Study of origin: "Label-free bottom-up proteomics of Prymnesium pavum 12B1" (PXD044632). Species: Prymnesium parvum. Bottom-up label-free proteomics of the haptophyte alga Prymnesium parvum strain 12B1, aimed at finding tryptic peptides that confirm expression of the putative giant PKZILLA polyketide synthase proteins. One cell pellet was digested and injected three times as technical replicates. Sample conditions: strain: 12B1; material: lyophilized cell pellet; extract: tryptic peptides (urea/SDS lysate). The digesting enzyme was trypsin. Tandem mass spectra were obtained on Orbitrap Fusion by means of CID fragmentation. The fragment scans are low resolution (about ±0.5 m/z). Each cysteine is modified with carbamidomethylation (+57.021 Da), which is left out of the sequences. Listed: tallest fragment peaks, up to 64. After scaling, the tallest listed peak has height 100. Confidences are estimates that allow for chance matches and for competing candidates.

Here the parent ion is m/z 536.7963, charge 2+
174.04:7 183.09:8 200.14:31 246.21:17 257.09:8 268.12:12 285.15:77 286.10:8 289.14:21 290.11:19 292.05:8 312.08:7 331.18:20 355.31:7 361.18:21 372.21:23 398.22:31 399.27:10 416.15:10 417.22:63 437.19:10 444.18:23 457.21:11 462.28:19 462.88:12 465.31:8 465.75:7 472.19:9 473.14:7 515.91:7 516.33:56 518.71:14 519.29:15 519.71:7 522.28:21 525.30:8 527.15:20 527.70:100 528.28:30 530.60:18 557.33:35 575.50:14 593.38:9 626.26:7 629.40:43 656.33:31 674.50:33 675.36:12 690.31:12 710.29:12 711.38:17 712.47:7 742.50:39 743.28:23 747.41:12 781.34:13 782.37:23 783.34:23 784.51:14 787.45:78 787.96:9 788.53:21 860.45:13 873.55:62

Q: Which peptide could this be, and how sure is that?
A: {"AQMLLVQNR": "almost certain"}

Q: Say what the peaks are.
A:
183.09,b2-NH3
200.14,b2
289.14,y2
331.18,b3
417.22,y3
444.18,b4
516.33,y4
527.70,precursor-H2O^2
557.33,b5
629.40,y5
656.33,b6
742.50,y6
873.55,y7

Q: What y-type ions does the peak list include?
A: y2, y3, y4, y5, y6 and y7.

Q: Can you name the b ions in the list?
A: b2, b3, b4, b5 and b6.

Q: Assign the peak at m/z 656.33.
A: The signal at m/z 656.33 is annotated b6: the first 6 residues (AQMLLV), charge 1+.